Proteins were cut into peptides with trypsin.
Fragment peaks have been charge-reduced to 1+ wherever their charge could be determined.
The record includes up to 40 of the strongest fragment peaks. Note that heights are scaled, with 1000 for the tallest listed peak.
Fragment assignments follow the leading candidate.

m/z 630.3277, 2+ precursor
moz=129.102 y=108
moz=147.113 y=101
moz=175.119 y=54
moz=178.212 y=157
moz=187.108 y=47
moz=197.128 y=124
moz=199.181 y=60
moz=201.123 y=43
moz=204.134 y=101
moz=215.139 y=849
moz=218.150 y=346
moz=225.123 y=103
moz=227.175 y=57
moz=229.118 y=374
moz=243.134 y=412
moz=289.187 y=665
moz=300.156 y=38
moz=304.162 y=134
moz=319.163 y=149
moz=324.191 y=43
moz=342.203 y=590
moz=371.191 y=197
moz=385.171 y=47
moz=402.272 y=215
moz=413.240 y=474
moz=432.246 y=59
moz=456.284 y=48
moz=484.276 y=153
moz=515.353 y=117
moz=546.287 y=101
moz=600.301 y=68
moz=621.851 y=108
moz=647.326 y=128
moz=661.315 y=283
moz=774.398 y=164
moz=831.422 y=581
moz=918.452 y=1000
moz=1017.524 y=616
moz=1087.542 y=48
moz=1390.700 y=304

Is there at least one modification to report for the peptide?
None to report.

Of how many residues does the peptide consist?
The peptide has 12 residues.

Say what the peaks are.
y9 918.452
a2 215.139
y10 1017.524
b3 342.203
y8 831.422
b2 243.134
internal-ID 229.118
y6 661.315
y7 774.398
y3 319.163
y1-H2O 129.102
b2-H2O 225.123
y5 546.287
y2 204.134
y1 147.113
y4 432.246
y2-NH3 187.108
internal-ID-CO 201.123
b3-H2O 324.191

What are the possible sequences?
#1 EIVSGIDNIDGK - confident

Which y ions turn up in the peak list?
y1, y2, y3, y4, y5, y6, y7, y8, y9 and y10.

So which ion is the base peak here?
The m/z 918.452 peak is y9, meaning the last 9 residues (SGIDNIDGK), charge 1+.

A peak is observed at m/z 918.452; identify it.
Peak m/z 918.452 -> y9: the last 9 residues (SGIDNIDGK), charge 1+.